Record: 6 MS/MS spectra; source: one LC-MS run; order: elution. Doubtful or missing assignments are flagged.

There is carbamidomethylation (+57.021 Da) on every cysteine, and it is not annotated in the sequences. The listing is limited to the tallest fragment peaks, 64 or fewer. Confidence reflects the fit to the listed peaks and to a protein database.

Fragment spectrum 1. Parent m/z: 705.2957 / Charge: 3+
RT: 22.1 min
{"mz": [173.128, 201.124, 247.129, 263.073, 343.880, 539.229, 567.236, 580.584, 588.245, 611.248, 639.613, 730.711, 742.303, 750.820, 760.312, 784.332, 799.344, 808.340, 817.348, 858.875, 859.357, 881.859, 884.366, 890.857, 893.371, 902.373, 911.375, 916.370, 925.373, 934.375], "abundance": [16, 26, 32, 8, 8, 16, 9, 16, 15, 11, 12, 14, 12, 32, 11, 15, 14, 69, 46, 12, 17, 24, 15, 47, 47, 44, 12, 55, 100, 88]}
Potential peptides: {"EGDTK[GG]DKKDEEEDM[Oxidation]SLD": 0.35, "EGDTKDK[GG]KDEEEDM[Oxidation]SLD": 0.25, "EGDTKDKK[GG]DEEEDM[Oxidation]SLD": 0.25}
Ions assigned (first sequence):
247.129 → y2
760.312 → b6
817.348 → b13++
890.857 → b14++
934.375 → b15++
742.303 → b6-H2O
750.820 → b12-H2O++
808.340 → b13-H2O++
881.859 → b14-H2O++
925.373 → b15-H2O++
173.128 → internal SL-CO
201.124 → internal SL

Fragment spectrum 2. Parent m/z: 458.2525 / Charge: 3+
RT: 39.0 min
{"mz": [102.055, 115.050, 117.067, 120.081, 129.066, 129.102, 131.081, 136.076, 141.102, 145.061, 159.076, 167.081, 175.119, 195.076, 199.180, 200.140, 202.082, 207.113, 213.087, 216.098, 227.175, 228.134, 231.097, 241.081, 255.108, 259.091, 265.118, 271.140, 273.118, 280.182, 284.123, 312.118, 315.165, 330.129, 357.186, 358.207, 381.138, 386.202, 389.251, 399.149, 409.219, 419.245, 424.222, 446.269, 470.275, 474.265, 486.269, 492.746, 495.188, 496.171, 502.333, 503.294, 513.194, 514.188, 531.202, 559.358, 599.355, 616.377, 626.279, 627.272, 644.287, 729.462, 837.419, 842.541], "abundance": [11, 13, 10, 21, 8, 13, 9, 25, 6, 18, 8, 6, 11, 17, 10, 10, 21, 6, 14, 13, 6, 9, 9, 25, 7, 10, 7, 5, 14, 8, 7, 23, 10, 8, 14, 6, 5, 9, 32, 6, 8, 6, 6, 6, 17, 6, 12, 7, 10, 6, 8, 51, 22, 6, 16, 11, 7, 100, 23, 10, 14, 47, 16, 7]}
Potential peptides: {"EEASNILLNK[GG]K": 0.95}
Mods: a diglycine remnant of ubiquitin on K10; Precursor error: -0.1 ppm; Cleavages seen: 7 of 10; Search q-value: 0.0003
Ions assigned:
389.251 → y2
503.294 → y3
616.377 → y4
729.462 → y5
842.541 → y6
259.091 → b2
330.129 → b3
531.202 → b5
644.287 → b6
129.102 → y1-H2O
486.269 → y3-NH3
599.355 → y4-NH3
241.081 → b2-H2O
312.118 → b3-H2O
399.149 → b4-H2O
513.194 → b5-H2O
626.279 → b6-H2O
102.055 → a1
231.097 → a2
131.081 → internal AS-CO
159.076 → internal AS
199.180 → internal IL-CO
200.140 → internal NI-CO
202.082 → internal SN
227.175 → internal IL
228.134 → internal NI
255.108 → internal ASN-H2O
273.118 → internal ASN
315.165 → internal SNI
357.186 → internal NK[GG]
386.202 → internal ASNI
470.275 → internal LNK[GG]

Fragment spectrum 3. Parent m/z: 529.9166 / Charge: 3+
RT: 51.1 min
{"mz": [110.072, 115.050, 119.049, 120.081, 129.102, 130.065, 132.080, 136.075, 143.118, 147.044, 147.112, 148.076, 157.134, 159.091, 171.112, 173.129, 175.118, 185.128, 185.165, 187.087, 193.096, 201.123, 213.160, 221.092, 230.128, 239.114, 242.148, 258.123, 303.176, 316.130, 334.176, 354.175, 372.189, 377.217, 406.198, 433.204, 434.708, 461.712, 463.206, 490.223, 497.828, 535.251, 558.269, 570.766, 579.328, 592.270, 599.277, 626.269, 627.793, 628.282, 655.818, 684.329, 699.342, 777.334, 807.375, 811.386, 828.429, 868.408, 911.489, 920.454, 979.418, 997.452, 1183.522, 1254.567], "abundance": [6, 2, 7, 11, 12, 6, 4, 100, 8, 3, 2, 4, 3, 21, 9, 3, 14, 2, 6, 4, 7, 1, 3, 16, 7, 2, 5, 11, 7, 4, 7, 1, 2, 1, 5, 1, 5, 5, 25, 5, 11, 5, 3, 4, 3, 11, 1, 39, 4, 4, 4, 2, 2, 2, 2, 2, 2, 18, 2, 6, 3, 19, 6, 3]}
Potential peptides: {"YGLAWEK[GG]YCQR": 0.99}
Mods: a diglycine remnant of ubiquitin on K7; Precursor error: -1.3 ppm; Cleavages seen: 9 of 10; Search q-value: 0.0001
Ions assigned:
175.118 → y1
303.176 → y2
463.206 → y3
626.269 → y4
868.408 → y5
434.708 → y5++
997.452 → y6
1183.522 → y7
592.270 → y7++
1254.567 → y8
684.329 → y9++
221.092 → b2
334.176 → b3
490.223 → y6-H2O++
193.096 → a2
143.118 → internal GL-CO
157.134 → internal LA-CO
171.112 → internal GL
185.128 → internal LA
230.128 → internal AW-CO
242.148 → internal GLA
258.123 → internal AW
316.130 → internal WE
354.175 → internal EK[GG]-H2O
372.189 → internal EK[GG]
535.251 → internal EK[GG]Y
558.269 → internal WEK[GG]
136.075 → Imm-Y
159.091 → Imm-W

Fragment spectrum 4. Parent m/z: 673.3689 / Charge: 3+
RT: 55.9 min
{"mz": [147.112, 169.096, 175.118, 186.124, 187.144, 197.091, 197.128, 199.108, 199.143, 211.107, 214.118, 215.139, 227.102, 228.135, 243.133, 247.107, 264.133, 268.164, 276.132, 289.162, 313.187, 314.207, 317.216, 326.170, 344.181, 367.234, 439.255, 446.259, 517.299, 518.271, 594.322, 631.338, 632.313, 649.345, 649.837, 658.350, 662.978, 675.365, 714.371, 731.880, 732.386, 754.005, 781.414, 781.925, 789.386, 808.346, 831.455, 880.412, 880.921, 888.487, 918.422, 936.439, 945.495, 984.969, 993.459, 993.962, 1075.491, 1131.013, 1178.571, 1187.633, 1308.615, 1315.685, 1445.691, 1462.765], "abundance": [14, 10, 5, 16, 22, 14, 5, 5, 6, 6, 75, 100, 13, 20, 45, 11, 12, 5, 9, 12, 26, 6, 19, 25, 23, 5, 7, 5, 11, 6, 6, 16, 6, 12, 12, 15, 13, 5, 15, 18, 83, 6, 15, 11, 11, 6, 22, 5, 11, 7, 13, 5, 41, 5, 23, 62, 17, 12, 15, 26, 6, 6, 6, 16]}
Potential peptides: {"LETLVFQK[GG]NVTNAEGIK": 0.99}
Mods: a diglycine remnant of ubiquitin on K8; Precursor error: +0.2 ppm; Cleavages seen: 14 of 16; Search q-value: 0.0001
Ions assigned:
147.112 → y1
317.216 → y3
446.259 → y4
517.299 → y5
631.338 → y6
732.386 → y7
945.495 → y9
1315.685 → y11
658.350 → y11++
1462.765 → y12
731.880 → y12++
781.414 → y13++
888.487 → y15++
243.133 → b2
344.181 → b3
831.455 → b7
1187.633 → b9
594.322 → b9++
714.371 → y7-H2O
649.345 → y11-H2O++
649.837 → y11-NH3++
326.170 → b3-H2O
439.255 → b4-H2O
215.139 → a2
186.124 → internal NV-CO
214.118 → internal NV
276.132 → internal FQ
314.207 → internal TLV
518.271 → internal FQK[GG]
632.313 → internal FQK[GG]N

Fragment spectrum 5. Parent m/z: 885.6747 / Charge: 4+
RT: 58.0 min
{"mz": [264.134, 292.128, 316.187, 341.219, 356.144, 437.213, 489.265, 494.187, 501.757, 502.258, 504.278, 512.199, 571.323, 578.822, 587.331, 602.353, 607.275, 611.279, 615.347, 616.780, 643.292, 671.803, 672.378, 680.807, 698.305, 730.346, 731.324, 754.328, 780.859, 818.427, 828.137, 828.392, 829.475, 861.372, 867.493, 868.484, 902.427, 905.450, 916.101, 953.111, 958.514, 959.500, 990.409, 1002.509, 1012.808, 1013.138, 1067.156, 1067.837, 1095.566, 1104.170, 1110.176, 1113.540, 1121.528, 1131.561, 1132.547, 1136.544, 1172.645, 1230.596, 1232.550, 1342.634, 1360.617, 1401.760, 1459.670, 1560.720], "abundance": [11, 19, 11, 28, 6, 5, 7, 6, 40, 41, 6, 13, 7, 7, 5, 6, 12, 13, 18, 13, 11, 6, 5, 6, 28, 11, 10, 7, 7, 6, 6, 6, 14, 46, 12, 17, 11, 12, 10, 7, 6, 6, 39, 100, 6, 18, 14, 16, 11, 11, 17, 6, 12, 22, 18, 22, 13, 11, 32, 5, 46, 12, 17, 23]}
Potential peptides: {"VLQYYQESEKPEELGSVTVQK[GG]EYSSSFDR": 0.90}
Mods: a diglycine remnant of ubiquitin on K21; Precursor error: -1.2 ppm; Cleavages seen: 13 of 28; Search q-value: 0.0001
Ions assigned:
437.213 → y3
611.279 → y5
698.305 → y6
861.372 → y7
990.409 → y8
1232.550 → y9
616.780 → y9++
1360.617 → y10
680.807 → y10++
1459.670 → y11
730.346 → y11++
1560.720 → y12
780.859 → y12++
902.427 → y15++
1136.544 → y19++
1012.808 → y25+++
1067.156 → y26+++
341.219 → b3
504.278 → b4
671.803 → y10-H2O++
356.144 → internal PEE
571.323 → internal TVQK[GG]
1013.138 → y25+++ isotope

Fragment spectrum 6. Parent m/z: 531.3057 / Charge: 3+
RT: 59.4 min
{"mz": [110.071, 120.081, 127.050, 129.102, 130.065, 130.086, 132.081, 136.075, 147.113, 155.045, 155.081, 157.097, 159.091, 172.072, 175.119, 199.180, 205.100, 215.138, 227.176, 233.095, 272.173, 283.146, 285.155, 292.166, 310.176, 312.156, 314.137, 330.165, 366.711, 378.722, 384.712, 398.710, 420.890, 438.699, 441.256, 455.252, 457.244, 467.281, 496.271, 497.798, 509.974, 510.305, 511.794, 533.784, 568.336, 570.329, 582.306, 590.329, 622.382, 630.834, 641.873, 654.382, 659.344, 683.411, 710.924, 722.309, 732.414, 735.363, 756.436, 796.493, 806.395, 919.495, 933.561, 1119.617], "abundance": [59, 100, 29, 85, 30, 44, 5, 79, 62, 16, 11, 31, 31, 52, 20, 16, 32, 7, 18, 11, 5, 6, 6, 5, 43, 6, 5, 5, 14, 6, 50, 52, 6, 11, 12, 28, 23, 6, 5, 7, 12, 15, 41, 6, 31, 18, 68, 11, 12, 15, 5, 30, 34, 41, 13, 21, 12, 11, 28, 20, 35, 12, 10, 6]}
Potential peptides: {"GNLKM[Oxidation]VHILLFYK": 0.99}
Mods: oxidation on M5; Precursor error: -0.2 ppm; Cleavages seen: 10 of 12; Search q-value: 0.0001
Ions assigned:
147.113 → y1
310.176 → y2
457.244 → y3
570.329 → y4
683.411 → y5
796.493 → y6
933.561 → y7
467.281 → y7++
590.329 → y9++
654.382 → y10++
710.924 → y11++
172.072 → b2
285.155 → b3
398.710 → b7++
455.252 → b8++
511.794 → b9++
568.336 → b10++
641.873 → b11++
129.102 → y1-H2O
130.086 → y1-NH3
292.166 → y2-H2O
622.382 → y10-CH4SO++
155.045 → b2-NH3
732.414 → b7-CH4SO
509.974 → prec-CH4SO+++
199.180 → internal IL-CO
227.176 → internal IL
110.071 → Imm-H
120.081 → Imm-F
136.075 → Imm-Y
510.305 → prec-CH4SO+++ isotope

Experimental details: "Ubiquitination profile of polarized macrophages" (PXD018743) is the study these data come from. This sample is of Mus musculus origin. Cleaved with trypsin. Data were collected with HCD fragmentation on Q Exactive.